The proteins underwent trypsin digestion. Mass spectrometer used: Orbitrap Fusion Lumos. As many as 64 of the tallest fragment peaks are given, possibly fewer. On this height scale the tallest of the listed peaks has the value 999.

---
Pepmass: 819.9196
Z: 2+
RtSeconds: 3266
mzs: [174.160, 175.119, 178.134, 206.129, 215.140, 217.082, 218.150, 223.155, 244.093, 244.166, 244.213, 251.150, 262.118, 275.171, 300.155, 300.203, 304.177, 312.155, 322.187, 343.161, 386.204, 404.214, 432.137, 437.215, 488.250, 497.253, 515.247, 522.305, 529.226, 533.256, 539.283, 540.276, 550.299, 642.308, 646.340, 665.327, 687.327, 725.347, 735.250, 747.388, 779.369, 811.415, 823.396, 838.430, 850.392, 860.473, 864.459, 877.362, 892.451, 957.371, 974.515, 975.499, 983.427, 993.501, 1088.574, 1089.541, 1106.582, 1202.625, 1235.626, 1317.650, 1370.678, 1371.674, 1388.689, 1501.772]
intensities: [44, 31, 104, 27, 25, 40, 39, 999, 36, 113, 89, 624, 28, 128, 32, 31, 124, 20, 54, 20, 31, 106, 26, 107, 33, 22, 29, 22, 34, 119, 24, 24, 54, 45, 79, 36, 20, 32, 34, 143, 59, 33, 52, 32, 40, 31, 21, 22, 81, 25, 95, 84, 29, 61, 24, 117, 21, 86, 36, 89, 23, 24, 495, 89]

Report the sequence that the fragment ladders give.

In neutral form, the 2+ precursor at m/z 819.9196 has a mass of 1637.825 Da.

Take water plus a proton (19.018) as the start and read the y series from the C-terminus:
y2 218.150: +199.132 = a gap, perhaps A + K
y3 275.171: +57.021 = G
y4 404.214: +129.043 = E
y5 533.256: +129.042 = E
y6 646.340: +113.084 = L/I
y7 747.388: +101.048 = T
y8 860.473: +113.085 = L/I
y9 974.515: +114.042 = N
y10 1089.541: +115.026 = D
y11 1202.625: +113.084 = L/I
y12 1317.650: +115.025 = D
y13 1388.689: +71.039 = A
y14 1501.772: +113.083 = L/I
From the last y ion to the intact peptide (MH+): 137.06 = H

b ladder, starting at 1.007 for a proton, read from the N-terminus:
b2 251.150: +250.143 = a gap, perhaps H + L/I
b3 322.187: +71.037 = A
b4 437.215: +115.028 = D
b5 550.299: +113.084 = L/I
b6 665.327: +115.028 = D
b7 779.369: +114.042 = N
b8 892.451: +113.082 = L/I
b9 993.501: +101.050 = T
b10 1106.582: +113.081 = L/I
b11 1235.626: +129.044 = E

Result: HLADLDNLTLEEG[199.132], incomplete where a mass is shown. Mass does not tell L from I, so L stands for either.

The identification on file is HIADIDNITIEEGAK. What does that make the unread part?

AK weighs 199.132, for the gap of 199.132.
Calculated mass 1637.826 Da; observed 1637.825 Da.

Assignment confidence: 0.99
Peak identities: 215.140 = int IT, 218.150 = y2, 223.155 = a2, 251.150 = b2, 275.171 = y3, 300.155 = int IAD, 304.177 = b3-H2O, 322.187 = b3, 343.161 = int IDN, 386.204 = y4-H2O, 404.214 = y4, 437.215 = b4, 488.250 = b9-H2O++, 497.253 = b9++, 515.247 = y5-H2O, 522.305 = a5, 533.256 = y5, 550.299 = b5, 646.340 = y6, 665.327 = b6, 747.388 = y7, 779.369 = b7, 860.473 = y8, 864.459 = a8, 892.451 = b8, 974.515 = y9, 993.501 = b9, 1088.574 = b10-H2O, 1089.541 = y10, 1106.582 = b10, 1202.625 = y11, 1235.626 = b11, 1317.650 = y12, 1370.678 = y13-H2O, 1371.674 = y13-NH3, 1388.689 = y13, 1501.772 = y14